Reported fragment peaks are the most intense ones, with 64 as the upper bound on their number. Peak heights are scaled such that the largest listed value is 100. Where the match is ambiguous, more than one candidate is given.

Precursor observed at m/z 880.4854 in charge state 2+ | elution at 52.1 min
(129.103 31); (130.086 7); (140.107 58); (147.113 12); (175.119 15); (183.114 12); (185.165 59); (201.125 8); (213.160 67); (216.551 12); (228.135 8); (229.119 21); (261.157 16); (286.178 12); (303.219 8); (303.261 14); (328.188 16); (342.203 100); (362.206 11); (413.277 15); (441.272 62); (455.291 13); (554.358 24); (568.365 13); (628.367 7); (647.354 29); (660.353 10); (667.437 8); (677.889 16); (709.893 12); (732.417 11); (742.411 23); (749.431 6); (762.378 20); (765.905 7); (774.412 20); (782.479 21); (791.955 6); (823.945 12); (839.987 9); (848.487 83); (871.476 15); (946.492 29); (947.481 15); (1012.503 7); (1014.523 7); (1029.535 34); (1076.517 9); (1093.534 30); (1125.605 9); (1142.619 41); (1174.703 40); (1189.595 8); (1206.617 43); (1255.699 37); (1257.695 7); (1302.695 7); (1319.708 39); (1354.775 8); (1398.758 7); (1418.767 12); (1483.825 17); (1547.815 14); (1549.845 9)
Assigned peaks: y1 +K 147.113; y2 +N 261.157; y3 +T 362.206; y5 +RE 647.354; y6 +D 762.378; y7 +K(prop) 946.492; y8 +M(ox) 1093.534; y9 +L 1206.617; y10 +L 1319.708; y10++ 660.353; y11 +V 1418.767; y11++ 709.893; y12 +E 1547.815; y12++ 774.412; y13++ +V 823.945; b2 +IV 213.160; b3 +E 342.203; b4 +V 441.272; b5 +L 554.358; b6 +L 667.437; b11 1398.758; y1-H2O 129.103; y1-NH3 130.086; y8-CH4SO 1029.535; y8-NH3 1076.517; y9-CH4SO 1142.619; y9-NH3 1189.595; y10-CH4SO 1255.699; y10-NH3 1302.695; y11-CH4SO 1354.775; y11-CH4SO++ 677.889; y12-CH4SO 1483.825; y12-CH4SO++ 742.411; y12-NH3++ 765.905; a2 185.165; a4 413.277; parent-CH4SO++ 848.487; parent-H2O++ 871.476; int(VE-CO) 201.125; int(VE) 229.119; int(VEV) 328.188; int(EVLL) 455.291
ID: IVEVLLM(ox)K(prop)DRETNK
Match probability: 0.90
Modifications: oxidation on M7 and propionylation on K8
Formula: C76H134N20O25S
Precursor mass error: +0.7 ppm
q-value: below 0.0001
Observed mass: 1758.956 Da
Order not fixed by the main ion series: R10-E11

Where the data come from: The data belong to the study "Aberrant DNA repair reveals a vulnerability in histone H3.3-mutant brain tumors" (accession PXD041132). The analysed material came from Homo sapiens. Sample conditions: strain: U2OS; material: cells (histone gel bands from total extract). Protease for the digest: trypsin. Run on Q Exactive HF, fragmented with HCD.